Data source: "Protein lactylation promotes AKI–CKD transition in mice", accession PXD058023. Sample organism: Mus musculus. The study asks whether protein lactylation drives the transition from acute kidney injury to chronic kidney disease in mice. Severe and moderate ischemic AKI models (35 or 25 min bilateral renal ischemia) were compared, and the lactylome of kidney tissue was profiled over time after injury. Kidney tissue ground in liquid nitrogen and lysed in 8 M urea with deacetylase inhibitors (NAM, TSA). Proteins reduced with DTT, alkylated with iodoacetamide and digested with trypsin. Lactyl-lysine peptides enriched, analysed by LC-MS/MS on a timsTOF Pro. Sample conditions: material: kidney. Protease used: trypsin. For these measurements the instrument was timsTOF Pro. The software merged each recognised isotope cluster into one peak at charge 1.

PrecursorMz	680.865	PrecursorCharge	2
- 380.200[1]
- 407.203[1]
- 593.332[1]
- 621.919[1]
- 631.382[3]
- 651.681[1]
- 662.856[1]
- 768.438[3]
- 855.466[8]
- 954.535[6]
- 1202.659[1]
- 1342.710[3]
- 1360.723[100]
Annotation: 1360.723 [precursor] | 855.466 [y6] | 954.535 [y7] | 631.382 [y4] | 768.438 [y5] | 1202.659 [y9]
Putative peptide: ASTFVSHEK[hydroxyisobutyryl]LR [fairly high]
Modifications: hydroxyisobutyrylation on K9; Share of listed intensity explained: 93%; Bond coverage: 5 of 10; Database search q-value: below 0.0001; Source protein: LETM1 domain-containing protein 1 (Letmd1, Q924L1); Residues: 201-211; Species: Mus musculus